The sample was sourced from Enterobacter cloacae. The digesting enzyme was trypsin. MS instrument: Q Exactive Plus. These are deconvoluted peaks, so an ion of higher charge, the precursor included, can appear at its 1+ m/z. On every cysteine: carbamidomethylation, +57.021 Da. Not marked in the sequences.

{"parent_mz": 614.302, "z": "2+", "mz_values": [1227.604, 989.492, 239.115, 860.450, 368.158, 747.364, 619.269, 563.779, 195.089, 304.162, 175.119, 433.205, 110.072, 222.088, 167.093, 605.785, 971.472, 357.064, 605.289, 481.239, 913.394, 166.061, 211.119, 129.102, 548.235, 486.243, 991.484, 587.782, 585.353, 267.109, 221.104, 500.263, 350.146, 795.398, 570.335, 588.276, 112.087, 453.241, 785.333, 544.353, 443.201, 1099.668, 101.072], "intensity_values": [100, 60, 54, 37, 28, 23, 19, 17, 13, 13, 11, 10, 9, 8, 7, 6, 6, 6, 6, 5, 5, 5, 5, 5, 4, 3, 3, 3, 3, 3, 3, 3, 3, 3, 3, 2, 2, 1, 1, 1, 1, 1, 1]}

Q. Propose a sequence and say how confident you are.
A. THELKADEER
Assignment confidence: 99%

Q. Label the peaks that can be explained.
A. 175.119 (y1) | 304.162 (y2) | 433.205 (y3) | 548.235 (y4) | 619.269 (y5) | 747.364 (y6) | 860.450 (y7) | 989.492 (y8) | 563.779 (y9++) | 239.115 (b2) | 368.158 (b3) | 481.239 (b4) | 795.398 (b7) | 971.472 (y8-H2O) | 486.243 (y8-H2O++) | 221.104 (b2-H2O) | 350.146 (b3-H2O) | 211.119 (a2) | 605.785 (precursor-NH3++) | 1227.604 (precursor) | 267.109 (internal-HE) | 110.072 (imm H) | 112.087 (imm R-NH3)

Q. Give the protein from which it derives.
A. Trigger factor (tig, A0AB37VSJ5), residues 357 to 366.

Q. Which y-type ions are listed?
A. y1, y2, y3, y4, y5, y6, y7, y8 and y9.

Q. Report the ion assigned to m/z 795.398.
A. The signal at m/z 795.398 corresponds to b7, namely the first 7 residues (THELKAD), charge 1+.

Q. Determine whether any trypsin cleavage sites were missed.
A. 1 altogether: after K5.